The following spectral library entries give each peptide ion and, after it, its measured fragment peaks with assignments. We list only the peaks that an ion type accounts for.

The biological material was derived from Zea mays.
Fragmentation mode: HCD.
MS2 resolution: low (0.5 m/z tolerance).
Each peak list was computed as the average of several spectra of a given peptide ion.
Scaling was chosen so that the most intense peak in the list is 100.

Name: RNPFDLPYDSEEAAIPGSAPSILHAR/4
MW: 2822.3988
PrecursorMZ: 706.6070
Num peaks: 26
271.26 8 b2
553.61 100 y11++
592.40 7 y5-NH3
630.40 65 b5
631.40 22 b5 13C
715.54 3 a6
743.50 78 b6
744.48 34 b6 13C
776.58 5 y7-NH3
793.60 81 y7
794.59 35 y7 13C
864.58 12 y8
865.55 6 y8 13C
951.64 11 y9
952.62 5 y9 13C
975.57 5 a8
1003.61 12 b8
1008.64 20 y10
1009.62 15 y10 13C
1105.69 72 y11
1106.67 39 y11 13C
1118.62 15 b9
1119.59 9 b9 13C
1205.61 5 b10
1334.71 5 b11
1335.73 4 b11 13C
Match confidence: very high, 99%

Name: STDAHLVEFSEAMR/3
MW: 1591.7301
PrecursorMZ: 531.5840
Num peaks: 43
161.08 21 a2
171.12 9 b2-H2O
175.16 35 y1
189.10 19 b2
286.17 5 b3-H2O
304.24 5 b3
306.20 19 y2
377.25 59 y3
378.26 7 y3 13C
484.26 13 a5
488.33 9 y4-H2O
494.31 11 b5-H2O
506.32 50 y4
507.38 7 y4 13C
512.31 26 b5
513.36 5 b5 13C
575.42 8 y5-H2O
593.37 100 y5
594.37 16 y5 13C
597.37 9 a6
610.06 14 y10++
625.41 38 b6
626.38 8 b6 13C
644.41 14 b12++
702.79 12 y12++
722.39 5 y6-H2O
724.52 24 b7
725.52 7 b7 13C
740.44 61 y6
741.48 12 y6 13C
753.56 6 y13++
835.50 7 b8-H2O
853.50 40 b8
854.49 8 b8 13C
869.48 50 y7
870.48 15 y7 13C
950.55 7 y8-H2O
968.52 44 y8
969.55 15 y8 13C
1000.64 6 b9
1063.65 6 y9-H2O
1081.62 28 y9
1082.59 9 y9 13C
Match confidence: very high, 99%

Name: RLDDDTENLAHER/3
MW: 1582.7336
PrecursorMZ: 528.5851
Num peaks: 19
287.21 7 y2-NH3
385.32 22 b3
483.31 8 b4-NH3
500.35 39 b4
598.34 8 b5-NH3
615.39 100 b5
616.41 25 b5 13C
625.43 47 y5
698.44 38 b6-H2O
722.46 14 y6-NH3
817.46 15 a7
827.44 6 b7-H2O
845.47 71 b7
851.51 11 y7-NH3
931.50 9 a8
959.49 89 b8
960.48 45 b8 13C
1044.59 8 a9
1143.63 8 b10
Match confidence: very high, 99%